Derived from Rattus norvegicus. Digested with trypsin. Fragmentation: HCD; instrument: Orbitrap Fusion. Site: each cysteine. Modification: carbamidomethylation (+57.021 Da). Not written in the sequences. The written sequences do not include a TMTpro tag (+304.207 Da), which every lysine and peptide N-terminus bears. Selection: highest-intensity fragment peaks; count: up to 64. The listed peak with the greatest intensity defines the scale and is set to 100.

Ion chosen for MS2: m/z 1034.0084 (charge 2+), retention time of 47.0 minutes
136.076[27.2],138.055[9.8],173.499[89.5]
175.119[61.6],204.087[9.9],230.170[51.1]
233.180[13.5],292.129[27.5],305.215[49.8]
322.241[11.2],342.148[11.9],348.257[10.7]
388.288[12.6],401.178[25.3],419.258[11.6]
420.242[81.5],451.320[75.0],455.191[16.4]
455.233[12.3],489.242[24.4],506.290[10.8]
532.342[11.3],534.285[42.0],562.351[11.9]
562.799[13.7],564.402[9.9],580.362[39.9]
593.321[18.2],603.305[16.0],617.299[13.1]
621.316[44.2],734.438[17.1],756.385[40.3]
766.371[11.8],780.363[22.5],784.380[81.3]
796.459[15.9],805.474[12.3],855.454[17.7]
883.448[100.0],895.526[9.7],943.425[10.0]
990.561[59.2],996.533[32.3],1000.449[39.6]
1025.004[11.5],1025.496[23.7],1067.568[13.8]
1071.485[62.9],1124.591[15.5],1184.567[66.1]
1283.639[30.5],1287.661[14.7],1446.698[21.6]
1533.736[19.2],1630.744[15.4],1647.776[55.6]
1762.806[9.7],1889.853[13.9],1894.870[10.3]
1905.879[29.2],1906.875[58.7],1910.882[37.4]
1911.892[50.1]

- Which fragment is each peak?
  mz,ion
136.076,immonium Y
175.119,y1
292.129,int YQ
305.215,intact tag
401.178,y3-NH3
420.242,b1
455.191,int YYQ
489.242,y4
506.290,a2
534.285,b2
593.321,a3
603.305,b3-H2O
617.299,y5
621.316,b3
756.385,a4
766.371,b4-H2O
780.363,y6
784.380,b4
855.454,a5
883.448,b5
943.425,y7
996.533,b6
1000.449,y8
1025.004,precursor-H2O++
1025.496,precursor-NH3++
1067.568,b7
1071.485,y9
1124.591,b8
1184.567,y10
1283.639,y11
1287.661,b9
1446.698,y12
1533.736,y13
1630.744,y14-NH3
1647.776,y14

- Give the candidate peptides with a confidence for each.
  DNSYVIAGYYQANER
Confidence: confident, 99%

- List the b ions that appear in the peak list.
  b1, b2, b3, b4, b5, b6, b7, b8 and b9.